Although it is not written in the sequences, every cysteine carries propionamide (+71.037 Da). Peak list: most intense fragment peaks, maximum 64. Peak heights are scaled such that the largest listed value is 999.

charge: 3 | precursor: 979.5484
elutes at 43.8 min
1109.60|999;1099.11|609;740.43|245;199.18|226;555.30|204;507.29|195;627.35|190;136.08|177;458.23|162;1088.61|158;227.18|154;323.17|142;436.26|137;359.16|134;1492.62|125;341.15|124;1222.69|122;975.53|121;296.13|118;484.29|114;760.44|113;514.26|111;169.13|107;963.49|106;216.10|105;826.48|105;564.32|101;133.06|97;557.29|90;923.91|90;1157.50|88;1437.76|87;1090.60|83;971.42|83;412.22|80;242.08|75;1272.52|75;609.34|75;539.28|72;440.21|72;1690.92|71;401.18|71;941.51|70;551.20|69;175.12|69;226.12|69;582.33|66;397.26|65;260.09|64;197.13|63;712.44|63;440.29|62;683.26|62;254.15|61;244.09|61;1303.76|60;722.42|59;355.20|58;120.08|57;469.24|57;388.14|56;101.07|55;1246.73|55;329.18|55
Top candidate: LIAGSGQLPPQLAGPVSQIPADTQISHLK
Confidence: 90%
Mods: none; Formula: C131H218N36O40; Calculated monoisotopic mass: 2935.6131 Da; Error: +3.5 ppm; Intensity explained: 63%; Bonds covered: 11 of 28; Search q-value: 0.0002
Annotated peaks:
ion	m/z
y10	1109.60
y21(2+)	1099.11
b8	740.43
a2	199.18
y10(2+)	555.30
internal PPQLA	507.29
b7	627.35
internal DTQI	458.23
b2	227.18
internal PPQ	323.17
internal QLPP	436.26
y11	1222.69
y4	484.29
internal PV-28	169.13
internal SQ	216.10
y7	826.48
internal PPQLAG	564.32
y13	1437.76
y21-17(2+)	1090.60
internal PVSQ	412.22
b7-18	609.34
y16	1690.92
y8	941.51
internal PQ	226.12
y3	397.26
internal PV	197.13
a8	712.44
internal GPV	254.15
b8-18	722.42
Imm-Q	101.07
b13	1246.73
internal SQI	329.18

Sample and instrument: For digestion, trypsin was used. The spectra were recorded on Q Exactive.